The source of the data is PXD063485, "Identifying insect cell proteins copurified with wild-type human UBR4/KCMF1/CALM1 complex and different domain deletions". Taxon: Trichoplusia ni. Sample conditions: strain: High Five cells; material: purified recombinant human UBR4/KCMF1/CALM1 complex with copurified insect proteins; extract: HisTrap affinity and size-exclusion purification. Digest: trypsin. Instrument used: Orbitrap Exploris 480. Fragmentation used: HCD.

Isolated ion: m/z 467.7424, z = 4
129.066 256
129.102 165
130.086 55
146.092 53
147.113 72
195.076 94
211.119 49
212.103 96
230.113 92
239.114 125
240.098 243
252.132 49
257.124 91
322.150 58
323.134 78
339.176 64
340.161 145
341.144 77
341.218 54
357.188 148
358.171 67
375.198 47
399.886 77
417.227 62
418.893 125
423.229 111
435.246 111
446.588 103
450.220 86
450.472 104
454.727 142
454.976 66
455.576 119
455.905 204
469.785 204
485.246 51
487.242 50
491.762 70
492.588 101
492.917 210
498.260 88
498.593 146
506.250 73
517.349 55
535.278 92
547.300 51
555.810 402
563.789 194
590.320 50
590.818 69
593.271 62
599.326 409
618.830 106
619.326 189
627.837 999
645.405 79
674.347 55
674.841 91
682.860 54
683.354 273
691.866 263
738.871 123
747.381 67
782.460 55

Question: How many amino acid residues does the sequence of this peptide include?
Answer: A total of 16 residues.

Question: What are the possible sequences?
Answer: QQTQQGSGDRHQTRIK
How sure: 99%

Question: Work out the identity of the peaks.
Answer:
mz,ion
129.102,y1-H2O+
130.086,y1-NH3+
147.113,y1+
212.103,QT-H2O internal
230.113,QT internal
239.114,b2-H2O+
240.098,b2-NH3+
257.124,b2+
340.161,b3-H2O+
341.144,b3-NH3+
358.171,b3+
399.886,y10+++
418.893,y11+++
469.785,y7++
517.349,y4+
547.300,y9-NH3++
555.810,y9++
590.320,y10-H2O++
590.818,y10-NH3++
599.326,y10++
618.830,y11-H2O++
619.326,y11-NH3++
627.837,y11++
645.405,y5+
682.860,y12-H2O++
683.354,y12-NH3++
691.866,y12++
747.381,y13-NH3++
782.460,y6+

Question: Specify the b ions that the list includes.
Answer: b2 and b3.

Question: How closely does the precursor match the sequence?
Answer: The theoretical m/z is 467.7425, which gives an error of -0.2 ppm.